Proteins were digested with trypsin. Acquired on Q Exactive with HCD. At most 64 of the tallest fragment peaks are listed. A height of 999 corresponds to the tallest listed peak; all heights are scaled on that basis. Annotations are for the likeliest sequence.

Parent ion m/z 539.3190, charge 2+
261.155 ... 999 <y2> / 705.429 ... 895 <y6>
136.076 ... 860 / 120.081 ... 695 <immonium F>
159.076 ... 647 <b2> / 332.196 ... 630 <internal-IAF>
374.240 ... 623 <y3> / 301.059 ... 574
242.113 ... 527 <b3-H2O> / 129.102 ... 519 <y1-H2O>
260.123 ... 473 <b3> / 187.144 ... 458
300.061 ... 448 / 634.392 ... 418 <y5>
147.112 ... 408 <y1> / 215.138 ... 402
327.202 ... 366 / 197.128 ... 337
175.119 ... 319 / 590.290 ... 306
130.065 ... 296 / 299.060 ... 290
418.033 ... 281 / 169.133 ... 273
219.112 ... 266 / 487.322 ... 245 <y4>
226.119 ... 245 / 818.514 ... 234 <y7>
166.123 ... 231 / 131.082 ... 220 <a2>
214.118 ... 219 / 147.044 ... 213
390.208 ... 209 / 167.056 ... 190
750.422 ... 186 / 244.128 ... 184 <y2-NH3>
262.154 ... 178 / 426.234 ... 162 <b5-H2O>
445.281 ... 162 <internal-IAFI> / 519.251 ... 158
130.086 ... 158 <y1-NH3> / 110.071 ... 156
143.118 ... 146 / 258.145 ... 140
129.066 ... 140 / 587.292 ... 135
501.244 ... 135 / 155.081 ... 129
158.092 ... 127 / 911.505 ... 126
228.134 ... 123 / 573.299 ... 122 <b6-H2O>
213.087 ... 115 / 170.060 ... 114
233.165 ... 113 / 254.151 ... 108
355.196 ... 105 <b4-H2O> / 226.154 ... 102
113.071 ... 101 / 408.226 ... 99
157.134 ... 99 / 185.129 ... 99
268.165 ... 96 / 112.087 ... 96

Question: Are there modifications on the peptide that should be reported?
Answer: Negative.

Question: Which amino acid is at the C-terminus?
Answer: The residue is lysine (K).

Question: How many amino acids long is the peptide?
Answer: It contains 10 residues.

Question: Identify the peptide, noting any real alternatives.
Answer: TGTIAFIINK (near certain, 99%)